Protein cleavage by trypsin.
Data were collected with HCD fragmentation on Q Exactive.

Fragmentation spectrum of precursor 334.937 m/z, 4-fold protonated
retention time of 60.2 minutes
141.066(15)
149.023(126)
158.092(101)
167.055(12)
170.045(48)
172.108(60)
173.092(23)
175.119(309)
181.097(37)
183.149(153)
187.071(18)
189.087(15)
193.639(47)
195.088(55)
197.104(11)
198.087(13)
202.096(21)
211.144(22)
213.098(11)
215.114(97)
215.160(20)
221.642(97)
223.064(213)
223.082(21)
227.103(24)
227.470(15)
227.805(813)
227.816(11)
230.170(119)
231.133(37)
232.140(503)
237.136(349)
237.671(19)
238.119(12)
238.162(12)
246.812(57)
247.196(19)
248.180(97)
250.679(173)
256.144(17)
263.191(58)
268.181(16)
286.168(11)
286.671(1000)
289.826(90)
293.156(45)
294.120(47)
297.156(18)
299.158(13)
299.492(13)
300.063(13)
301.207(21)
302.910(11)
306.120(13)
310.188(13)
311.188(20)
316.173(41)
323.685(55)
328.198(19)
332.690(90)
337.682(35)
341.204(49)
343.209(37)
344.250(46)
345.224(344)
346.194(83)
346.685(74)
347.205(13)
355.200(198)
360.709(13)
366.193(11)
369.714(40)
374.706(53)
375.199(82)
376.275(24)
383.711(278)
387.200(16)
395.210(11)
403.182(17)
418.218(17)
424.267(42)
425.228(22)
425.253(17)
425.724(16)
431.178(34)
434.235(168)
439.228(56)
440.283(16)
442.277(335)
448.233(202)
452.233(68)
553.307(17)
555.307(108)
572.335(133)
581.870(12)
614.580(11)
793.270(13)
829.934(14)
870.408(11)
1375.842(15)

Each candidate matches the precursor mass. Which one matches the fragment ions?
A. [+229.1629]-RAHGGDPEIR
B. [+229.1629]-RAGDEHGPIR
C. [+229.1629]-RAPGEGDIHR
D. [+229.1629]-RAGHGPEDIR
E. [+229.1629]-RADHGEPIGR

Option E: [+229.1629]-RADHGEPIGR.

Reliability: 99%
Peak identities: 286.67 = b3++, 232.14 = y2, 237.14 = b4+++, 345.22 = y3, 442.28 = y4, 175.12 = y1, 383.71 = b5++, 448.23 = b6++, 355.20 = b4++, 183.15 = internal-PI-CO, 572.34 = b3, 230.17 = tag ion, 555.31 = b3-NH3, 158.09 = y1-NH3, 215.11 = y2-NH3, 221.64 = y4++, 346.19 = b4-H2O++, 375.20 = b5-NH3++, 346.69 = b4-NH3++, 439.23 = b6-H2O++, 195.09 = internal-HG, 374.71 = b5-H2O++, 193.64 = b1++, 424.27 = y4-H2O, 227.10 = internal-EP, 211.14 = internal-PI, 328.20 = y3-NH3, 187.07 = internal-AD, 256.14 = b5+++, 425.25 = y4-NH3, 440.28 = b2-NH3, 299.49 = b6+++ isotope, 299.16 = b6+++